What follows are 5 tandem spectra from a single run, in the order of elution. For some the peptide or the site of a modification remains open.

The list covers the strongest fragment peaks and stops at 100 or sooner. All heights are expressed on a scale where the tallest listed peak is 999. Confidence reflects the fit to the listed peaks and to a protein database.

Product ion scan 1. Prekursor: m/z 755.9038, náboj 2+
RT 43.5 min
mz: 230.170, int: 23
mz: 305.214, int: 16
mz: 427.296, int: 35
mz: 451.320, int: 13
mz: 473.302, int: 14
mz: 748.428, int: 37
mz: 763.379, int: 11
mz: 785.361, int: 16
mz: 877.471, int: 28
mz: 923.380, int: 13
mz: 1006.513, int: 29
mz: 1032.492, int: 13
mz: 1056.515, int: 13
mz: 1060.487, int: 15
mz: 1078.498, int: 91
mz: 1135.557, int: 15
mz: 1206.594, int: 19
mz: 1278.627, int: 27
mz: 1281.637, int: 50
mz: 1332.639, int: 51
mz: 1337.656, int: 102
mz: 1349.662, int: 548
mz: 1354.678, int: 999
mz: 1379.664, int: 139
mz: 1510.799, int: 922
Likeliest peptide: [+304.2071]-AEEEFQK[+304.2071] and a sodium ion in place of a proton (+21.982 Da), position not fixed by the fragments (low)
Identified fragments:
  305.214 whole tag
  451.320 y1+
  785.361 b4+
  877.471 y4+
  1006.513 y5+
  1032.492 a6+
  1060.487 b6+
  1135.557 y6+
  1510.799 parent+

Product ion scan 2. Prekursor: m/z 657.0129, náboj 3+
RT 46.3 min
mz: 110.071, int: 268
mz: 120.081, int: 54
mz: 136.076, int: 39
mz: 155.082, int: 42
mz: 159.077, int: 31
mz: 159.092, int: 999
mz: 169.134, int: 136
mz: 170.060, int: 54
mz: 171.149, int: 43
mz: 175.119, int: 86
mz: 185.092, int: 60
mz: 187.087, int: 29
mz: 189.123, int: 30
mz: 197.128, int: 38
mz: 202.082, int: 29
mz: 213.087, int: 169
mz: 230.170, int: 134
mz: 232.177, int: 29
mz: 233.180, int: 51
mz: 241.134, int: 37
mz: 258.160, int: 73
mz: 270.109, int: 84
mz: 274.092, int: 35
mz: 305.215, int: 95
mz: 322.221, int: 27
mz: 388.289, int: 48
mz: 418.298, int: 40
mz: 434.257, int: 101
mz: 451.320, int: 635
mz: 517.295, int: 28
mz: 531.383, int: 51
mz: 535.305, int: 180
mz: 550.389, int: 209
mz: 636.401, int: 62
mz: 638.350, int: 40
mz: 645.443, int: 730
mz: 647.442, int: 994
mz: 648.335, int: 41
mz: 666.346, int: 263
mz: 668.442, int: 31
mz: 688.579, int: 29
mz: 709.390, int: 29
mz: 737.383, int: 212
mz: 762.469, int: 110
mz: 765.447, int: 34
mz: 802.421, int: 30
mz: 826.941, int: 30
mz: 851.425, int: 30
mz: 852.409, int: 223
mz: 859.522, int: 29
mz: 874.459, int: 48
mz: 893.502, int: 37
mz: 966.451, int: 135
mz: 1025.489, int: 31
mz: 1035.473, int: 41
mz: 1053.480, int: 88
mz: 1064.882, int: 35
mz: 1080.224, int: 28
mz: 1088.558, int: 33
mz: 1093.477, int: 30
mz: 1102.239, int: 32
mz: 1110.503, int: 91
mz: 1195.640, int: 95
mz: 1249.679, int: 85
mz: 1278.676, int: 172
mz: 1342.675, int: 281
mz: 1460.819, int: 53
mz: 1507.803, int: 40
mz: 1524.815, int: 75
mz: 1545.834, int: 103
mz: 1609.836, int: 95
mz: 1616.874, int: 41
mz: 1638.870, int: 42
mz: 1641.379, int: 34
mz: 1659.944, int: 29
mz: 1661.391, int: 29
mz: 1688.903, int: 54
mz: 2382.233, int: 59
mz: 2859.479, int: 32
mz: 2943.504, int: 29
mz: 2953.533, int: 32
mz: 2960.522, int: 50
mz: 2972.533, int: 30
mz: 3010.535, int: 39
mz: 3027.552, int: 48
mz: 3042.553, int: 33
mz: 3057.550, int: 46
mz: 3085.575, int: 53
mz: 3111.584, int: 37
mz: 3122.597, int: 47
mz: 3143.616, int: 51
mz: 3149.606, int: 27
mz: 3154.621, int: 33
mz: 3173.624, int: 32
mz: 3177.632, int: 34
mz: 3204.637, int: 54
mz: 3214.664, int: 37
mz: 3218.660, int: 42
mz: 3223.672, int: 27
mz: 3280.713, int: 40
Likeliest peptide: [+304.2071]-ETMAN[+0.9840]NSGPDPVK[+304.2071] (medium); or [+304.2071]-ETMANN[+0.9840]SGPDPVK[+304.2071] (very low)
Same sequence; the site is what is uncertain.
Identified fragments, taking the likeliest candidate:
  270.109 internal GPD
  305.215 whole tag
  434.257 b1+
  451.320 y1+
  517.295 b2-H2O+
  535.305 b2+
  550.389 y2+
  638.350 a3+
  647.442 y3+
  648.335 b3-H2O+
  666.346 b3+
  709.390 a4+
  737.383 b4+
  762.469 y4+
  852.409 b5+
  859.522 y5+
  966.451 b6+
  1025.489 a7+
  1035.473 b7-H2O+
  1053.480 b7+
  1093.477 b8-NH3+
  1110.503 b8+

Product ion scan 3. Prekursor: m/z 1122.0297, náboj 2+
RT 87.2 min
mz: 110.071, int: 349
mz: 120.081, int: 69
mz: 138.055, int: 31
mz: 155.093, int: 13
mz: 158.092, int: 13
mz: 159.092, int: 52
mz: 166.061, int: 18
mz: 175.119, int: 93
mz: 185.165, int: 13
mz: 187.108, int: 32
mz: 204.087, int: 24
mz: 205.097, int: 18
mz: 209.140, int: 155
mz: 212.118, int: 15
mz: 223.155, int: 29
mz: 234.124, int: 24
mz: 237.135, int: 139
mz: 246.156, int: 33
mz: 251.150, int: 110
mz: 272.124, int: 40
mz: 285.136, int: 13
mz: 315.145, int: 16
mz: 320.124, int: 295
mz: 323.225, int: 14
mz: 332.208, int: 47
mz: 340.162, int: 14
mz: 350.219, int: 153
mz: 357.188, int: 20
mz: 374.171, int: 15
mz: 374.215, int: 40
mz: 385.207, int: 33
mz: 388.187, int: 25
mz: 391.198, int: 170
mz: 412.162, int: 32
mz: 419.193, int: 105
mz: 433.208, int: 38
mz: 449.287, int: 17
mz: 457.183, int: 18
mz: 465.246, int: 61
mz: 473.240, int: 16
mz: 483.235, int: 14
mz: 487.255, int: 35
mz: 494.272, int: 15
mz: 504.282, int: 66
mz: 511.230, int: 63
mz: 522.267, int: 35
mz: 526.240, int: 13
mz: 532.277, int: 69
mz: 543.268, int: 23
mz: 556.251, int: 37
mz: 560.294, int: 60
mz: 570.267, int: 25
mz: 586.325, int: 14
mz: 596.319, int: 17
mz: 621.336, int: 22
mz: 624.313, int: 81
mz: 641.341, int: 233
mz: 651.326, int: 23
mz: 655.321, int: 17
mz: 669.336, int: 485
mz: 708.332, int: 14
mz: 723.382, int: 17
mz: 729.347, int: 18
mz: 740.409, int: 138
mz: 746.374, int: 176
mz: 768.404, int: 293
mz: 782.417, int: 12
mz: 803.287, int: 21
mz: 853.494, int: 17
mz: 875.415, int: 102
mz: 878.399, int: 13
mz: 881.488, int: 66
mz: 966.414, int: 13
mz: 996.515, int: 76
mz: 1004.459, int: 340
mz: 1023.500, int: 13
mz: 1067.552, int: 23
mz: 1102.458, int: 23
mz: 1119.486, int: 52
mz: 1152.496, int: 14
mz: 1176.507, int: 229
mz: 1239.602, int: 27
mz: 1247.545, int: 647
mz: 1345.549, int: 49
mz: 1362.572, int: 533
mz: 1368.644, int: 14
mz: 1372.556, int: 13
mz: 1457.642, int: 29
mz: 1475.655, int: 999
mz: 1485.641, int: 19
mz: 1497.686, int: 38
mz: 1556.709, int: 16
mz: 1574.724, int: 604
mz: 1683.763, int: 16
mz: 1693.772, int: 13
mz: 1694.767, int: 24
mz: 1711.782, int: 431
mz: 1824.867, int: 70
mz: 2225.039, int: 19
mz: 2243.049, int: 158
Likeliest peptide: FGDVLHVIDAGDEEWWQAR (high)
PTMs: none
Elemental formula: C102H143N27O31
Calculated monoisotopic mass: 2242.0443 Da
Identified fragments:
  110.071 imm. H
  120.081 imm. F
  158.092 y1-NH3+
  159.092 imm. W
  175.119 y1+
  205.097 b2+
  209.140 internal HV-CO
  223.155 internal LH-CO
  237.135 internal HV
  246.156 y2+
  251.150 internal LH
  272.124 internal GDV
  315.145 internal WQ
  320.124 b3+
  350.219 internal VLH
  357.188 y3-NH3+
  374.215 y3+
  385.207 internal GDVL
  391.198 a4+
  419.193 b4+
  449.287 internal VLHV
  465.246 internal DVLH
  504.282 a5+
  532.277 b5+
  543.268 y4-NH3+
  560.294 y4+
  641.341 a6+
  651.326 b6-H2O+
  669.336 b6+
  729.347 y5-NH3+
  740.409 a7+
  746.374 y5+
  768.404 b7+
  853.494 a8+
  875.415 y6+
  881.488 b8+
  996.515 b9+
  1004.459 y7+
  1067.552 b10+
  1102.458 y8-NH3+
  1119.486 y8+
  1176.507 y9+
  1239.602 b12+
  1247.545 y10+
  1345.549 y11-NH3+
  1362.572 y11+
  1368.644 b13+
  1457.642 y12-H2O+
  1475.655 y12+
  1497.686 b14+
  1556.709 y13-H2O+
  1574.724 y13+
  1683.763 b15+
  1693.772 y14-H2O+
  1694.767 y14-NH3+
  1711.782 y14+
  1824.867 y15+
  2243.049 parent+

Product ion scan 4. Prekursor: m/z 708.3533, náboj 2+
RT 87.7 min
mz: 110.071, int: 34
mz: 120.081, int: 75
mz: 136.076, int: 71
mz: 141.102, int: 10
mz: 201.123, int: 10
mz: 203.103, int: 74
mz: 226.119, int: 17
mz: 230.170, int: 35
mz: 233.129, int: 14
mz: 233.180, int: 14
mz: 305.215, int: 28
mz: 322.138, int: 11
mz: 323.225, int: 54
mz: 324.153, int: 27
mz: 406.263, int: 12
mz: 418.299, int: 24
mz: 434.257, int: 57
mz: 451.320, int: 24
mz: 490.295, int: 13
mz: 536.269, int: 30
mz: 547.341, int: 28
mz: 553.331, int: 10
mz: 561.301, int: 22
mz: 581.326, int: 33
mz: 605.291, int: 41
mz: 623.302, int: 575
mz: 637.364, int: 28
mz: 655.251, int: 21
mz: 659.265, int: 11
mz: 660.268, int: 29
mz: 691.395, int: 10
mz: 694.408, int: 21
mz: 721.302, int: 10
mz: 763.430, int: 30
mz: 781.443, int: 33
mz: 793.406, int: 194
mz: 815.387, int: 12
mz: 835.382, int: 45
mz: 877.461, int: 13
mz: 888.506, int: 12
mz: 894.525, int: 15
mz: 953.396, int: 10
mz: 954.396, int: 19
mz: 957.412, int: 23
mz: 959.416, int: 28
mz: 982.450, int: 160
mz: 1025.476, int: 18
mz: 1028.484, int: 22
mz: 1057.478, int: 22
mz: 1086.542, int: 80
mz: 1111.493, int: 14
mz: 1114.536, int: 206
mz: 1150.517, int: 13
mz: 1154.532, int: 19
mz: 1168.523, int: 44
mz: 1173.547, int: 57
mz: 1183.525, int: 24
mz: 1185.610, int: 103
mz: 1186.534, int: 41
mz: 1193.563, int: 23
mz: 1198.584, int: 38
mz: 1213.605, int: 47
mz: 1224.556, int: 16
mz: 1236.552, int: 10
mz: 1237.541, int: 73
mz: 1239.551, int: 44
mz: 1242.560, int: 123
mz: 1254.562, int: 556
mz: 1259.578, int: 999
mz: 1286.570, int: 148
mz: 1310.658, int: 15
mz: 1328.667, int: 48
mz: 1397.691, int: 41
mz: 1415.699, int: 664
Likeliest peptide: [+304.2071]-EFPDLGEVPS, carrying a sodium ion in place of a proton (+21.982 Da) at an undetermined site (fairly high)
Identified fragments:
  120.081 imm. F
  203.103 y2+
  305.215 whole tag
  322.138 internal LGE[+21.9819]
  406.263 a1+
  434.257 b1+
  553.331 a2+
  581.326 b2+
  605.291 y6-H2O+
  623.302 y6+
  793.406 b4+
  835.382 y8+
  982.450 y9+
  1086.542 a7+
  1114.536 b7+
  1185.610 a8+
  1213.605 b8+
  1310.658 b9+
  1415.699 parent+

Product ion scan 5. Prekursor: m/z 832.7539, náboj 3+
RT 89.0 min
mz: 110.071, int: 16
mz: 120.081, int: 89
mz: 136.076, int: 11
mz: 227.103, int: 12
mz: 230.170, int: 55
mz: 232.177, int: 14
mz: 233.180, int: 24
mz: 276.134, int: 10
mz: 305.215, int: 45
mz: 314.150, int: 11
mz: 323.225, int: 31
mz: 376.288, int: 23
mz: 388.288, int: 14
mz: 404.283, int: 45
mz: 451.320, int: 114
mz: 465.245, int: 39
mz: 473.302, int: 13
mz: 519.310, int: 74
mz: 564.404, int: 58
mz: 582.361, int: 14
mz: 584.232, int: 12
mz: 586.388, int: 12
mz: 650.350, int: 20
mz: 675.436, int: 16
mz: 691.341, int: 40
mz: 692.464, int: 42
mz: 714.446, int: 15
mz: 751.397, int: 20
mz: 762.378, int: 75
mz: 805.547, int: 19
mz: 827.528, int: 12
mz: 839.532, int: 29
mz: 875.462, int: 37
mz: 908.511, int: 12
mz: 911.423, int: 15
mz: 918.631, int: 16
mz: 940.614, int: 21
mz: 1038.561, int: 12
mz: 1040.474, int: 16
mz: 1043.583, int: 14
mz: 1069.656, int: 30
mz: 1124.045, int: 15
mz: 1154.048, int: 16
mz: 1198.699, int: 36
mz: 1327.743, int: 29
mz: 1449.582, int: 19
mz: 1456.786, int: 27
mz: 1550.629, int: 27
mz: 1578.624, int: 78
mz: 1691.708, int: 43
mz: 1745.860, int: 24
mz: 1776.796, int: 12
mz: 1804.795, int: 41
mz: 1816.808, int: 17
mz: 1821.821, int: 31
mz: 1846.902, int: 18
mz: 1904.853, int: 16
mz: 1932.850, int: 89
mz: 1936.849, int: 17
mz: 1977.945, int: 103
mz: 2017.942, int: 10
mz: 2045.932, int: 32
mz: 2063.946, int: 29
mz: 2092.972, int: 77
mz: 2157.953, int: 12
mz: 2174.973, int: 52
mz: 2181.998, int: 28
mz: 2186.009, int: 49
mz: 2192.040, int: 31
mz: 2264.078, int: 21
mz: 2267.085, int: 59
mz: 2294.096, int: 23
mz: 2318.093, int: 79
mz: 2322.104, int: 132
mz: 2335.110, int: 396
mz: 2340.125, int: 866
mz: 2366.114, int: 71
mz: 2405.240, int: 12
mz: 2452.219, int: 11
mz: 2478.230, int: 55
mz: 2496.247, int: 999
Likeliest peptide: [+304.2071]-VDMTC[+57.0215]EEEEELLQLK[+304.2071] plus a sodium ion in place of a proton (+21.982 Da), site not determined (fairly high)
Identified fragments:
  305.215 whole tag
  376.288 a1+
  404.283 b1+
  451.320 y1+
  519.310 b2+
  564.404 y2+
  650.350 b3+
  675.436 y3-NH3+
  692.464 y3+
  751.397 b4+
  805.547 y4+
  911.423 b5+
  918.631 y5+
  1040.474 b6+
  1069.656 y6+
  1198.699 y7+
  1327.743 y8+
  1456.786 y9+
  1550.629 a10+
  1578.624 b10+
  1691.708 b11+
  1745.860 y11+
  1776.796 a12+
  1804.795 b12+
  1846.902 y12+
  1904.853 a13+
  1932.850 b13+
  1977.945 y13+
  2017.942 a14+
  2045.932 b14+
  2092.972 y14+
  2496.247 parent+

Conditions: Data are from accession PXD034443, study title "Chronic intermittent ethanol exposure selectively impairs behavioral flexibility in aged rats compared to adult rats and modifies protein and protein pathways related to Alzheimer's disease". The specimen is from Rattus norvegicus. Sample conditions: material: hippocampus; time: young adult (8 weeks old at start); tmt mix: ethanol gavage and water gavage rats; fraction: 14. The proteins underwent trypsin digestion. Instrument | Q Exactive HF.